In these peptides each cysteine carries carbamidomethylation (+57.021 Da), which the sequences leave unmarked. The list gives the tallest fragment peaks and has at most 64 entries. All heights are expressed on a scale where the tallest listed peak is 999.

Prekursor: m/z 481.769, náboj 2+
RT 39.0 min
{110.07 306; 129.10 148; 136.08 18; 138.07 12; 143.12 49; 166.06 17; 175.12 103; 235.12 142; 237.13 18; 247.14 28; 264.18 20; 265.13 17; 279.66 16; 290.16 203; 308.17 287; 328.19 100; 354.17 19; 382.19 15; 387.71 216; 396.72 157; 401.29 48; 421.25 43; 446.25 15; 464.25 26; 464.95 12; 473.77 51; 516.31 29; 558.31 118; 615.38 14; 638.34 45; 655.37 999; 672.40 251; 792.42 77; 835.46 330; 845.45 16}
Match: AVHPHFVR 99%
Formula: C45H67N15O9
Monoisotopic mass: 961.5246 Da
Cleavages seen: 6 of 7
Protein: Vacuolar protein sorting-associated protein 41 homolog (VPS41, P49754)
Residues: 131-138
Organism: Homo sapiens
Neutral mass: 961.523 Da
Peaks accounted for: {"imm. H": 110.07, "a2": 143.12, "y1": 175.12, "HP internal": 235.12, "VH internal": 237.13, "FV internal": 247.14, "y4^2": 279.66, "b3-H2O": 290.16, "b3": 308.17, "y5^2": 328.19, "PHF internal": 382.19, "y6^2": 396.72, "y3": 421.25, "y7^2": 446.25, "y4": 558.31, "y5-NH3": 638.34, "y5": 655.37, "y6": 792.42}

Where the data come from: Taxonomy: Homo sapiens. Fragmentation type: HCD.